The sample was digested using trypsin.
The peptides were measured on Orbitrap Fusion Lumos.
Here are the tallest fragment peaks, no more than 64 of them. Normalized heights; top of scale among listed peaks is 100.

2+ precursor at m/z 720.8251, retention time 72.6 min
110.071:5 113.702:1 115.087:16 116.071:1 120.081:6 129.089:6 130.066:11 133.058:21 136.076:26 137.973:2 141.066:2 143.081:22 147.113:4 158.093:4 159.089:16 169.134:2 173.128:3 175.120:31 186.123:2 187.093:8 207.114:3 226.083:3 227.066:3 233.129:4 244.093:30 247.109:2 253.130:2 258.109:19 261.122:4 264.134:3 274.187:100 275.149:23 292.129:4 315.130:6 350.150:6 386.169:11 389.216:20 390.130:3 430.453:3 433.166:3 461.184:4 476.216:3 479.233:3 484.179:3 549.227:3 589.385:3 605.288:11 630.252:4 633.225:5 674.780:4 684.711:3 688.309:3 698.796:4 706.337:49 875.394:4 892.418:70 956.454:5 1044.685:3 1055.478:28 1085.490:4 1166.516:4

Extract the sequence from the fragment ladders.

Precursor (2+) at m/z 720.8251: neutral mass 1439.636 Da.

y series, read from the C-terminus, beginning at water plus a proton (19.018):
y1 175.120: +156.102 = R
y2 274.187: +99.067 = V
y3 389.216: +115.029 = D
y5 605.288: +216.072 = a mass that would fit D + T, or E + S
y6 706.337: +101.049 = T
y7 892.418: +186.081 = W
y8 1055.478: +163.060 = Y
End of the y ladder to MH+: 385.16 = a gap, left open

b series from the N-terminal end, starting value H+ (1.007):
b2 143.081: +142.074 = tentatively A + A
b3 258.109: +115.028 = D
b4 386.169: +128.060 = Q
b5 549.227: +163.058 = Y

Sequence with mass gaps: (142.074 Da)DQYWT(216.072 Da)DVR.

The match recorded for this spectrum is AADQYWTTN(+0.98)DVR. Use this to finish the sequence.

Gap 142.074 -> AA (142.074)
Gap 216.072 -> TN(+0.98) (216.075)
Its calculated mass is 1439.632 Da, and the precursor gives 1439.636.

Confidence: 98%
Interpreted peaks: y1 +R at 175.120, y2 +V at 274.187, y3 +D at 389.216, y5 +TN(+0.98) at 605.288, y6 +T at 706.337, y7 +W at 892.418, y8 +Y at 1055.478, b2 +AA at 143.081, b3 +D at 258.109, b4 +Q at 386.169, b5 +Y at 549.227, y1-NH3 at 158.093, y7-NH3 at 875.394, y9-NH3 at 1166.516, a2 at 115.087, internal DQ at 244.093, internal QY-CO at 264.134, internal QY at 292.129, internal ADQ at 315.130, internal YW at 350.150, immonium Y at 136.076, immonium W at 159.089